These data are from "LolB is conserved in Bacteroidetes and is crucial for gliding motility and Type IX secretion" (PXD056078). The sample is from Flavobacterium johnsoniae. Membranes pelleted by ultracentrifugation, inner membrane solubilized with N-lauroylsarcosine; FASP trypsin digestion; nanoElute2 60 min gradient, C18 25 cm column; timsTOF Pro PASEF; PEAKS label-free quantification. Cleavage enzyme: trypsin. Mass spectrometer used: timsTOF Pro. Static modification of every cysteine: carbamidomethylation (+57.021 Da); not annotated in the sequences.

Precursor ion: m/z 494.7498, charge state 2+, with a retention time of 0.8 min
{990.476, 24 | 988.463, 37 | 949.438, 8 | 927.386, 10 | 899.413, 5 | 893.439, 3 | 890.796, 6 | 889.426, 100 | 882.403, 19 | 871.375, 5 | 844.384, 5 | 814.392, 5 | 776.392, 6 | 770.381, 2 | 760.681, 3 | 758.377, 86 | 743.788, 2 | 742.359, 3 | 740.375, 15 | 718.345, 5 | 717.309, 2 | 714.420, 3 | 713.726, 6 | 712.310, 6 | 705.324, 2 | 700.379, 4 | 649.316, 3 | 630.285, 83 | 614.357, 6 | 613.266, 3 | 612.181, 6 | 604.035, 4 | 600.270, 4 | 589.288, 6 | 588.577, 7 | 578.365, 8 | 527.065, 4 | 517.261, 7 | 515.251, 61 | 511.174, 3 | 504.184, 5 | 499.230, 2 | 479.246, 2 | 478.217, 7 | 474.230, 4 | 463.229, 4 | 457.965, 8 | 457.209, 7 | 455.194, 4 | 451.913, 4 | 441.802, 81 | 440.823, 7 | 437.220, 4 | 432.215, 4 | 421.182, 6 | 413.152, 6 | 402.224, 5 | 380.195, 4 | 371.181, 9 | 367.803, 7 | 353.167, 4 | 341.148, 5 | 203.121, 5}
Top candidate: VMKDNPER (99%)
Elemental formula: C40H69N13O14S
Precursor mass error: +4.3 ppm
Share of listed intensity explained: 49%
Bond coverage: 5 of 7
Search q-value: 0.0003
Protein: Methionine--tRNA ligase (metG, A5FLM7)
Organism: Flavobacterium johnsoniae
Neutral mass: 987.485 Da
Residues the ladder does not order: N5-E7
Fragment matches: a2 203.121, int(NPE) 341.148, y6-NH3++ 371.181, b4-NH3 457.209, b4 474.230, y4 515.251, y5-NH3 613.266, y5 630.285, y6-H2O 740.375, y6 758.377, b7 814.392, y7 889.426